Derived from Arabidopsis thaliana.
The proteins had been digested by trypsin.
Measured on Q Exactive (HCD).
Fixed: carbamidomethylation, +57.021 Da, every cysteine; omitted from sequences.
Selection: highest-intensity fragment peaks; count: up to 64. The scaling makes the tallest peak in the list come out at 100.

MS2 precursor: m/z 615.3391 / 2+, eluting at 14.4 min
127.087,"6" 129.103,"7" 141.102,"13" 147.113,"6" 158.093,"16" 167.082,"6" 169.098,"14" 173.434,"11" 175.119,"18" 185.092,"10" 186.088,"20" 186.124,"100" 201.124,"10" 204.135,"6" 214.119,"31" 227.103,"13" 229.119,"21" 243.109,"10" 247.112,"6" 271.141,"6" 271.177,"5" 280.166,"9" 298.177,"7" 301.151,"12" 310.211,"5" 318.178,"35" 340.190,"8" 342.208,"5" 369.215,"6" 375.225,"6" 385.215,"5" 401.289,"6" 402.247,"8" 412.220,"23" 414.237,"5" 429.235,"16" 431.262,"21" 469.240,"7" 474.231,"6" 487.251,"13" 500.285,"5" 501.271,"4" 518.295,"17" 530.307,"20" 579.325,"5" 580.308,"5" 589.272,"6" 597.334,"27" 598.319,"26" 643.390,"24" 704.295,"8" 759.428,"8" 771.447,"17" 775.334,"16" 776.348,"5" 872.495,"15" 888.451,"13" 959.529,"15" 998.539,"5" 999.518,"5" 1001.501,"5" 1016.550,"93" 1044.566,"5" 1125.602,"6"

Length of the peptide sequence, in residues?
Its length is 11 residues.

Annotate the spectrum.
175.119 y1 | 402.247 y3 | 530.307 y4 | 643.390 y5 | 771.447 y6 | 872.495 y7 | 959.529 y8 | 1016.550 y9 | 214.119 b2 | 271.141 b3 | 158.093 y1-NH3 | 271.177 y2-NH3 | 998.539 y9-H2O | 999.518 y9-NH3 | 186.124 a2 | 243.109 internal QN

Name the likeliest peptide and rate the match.
NVGSTQLQNIR (0.90)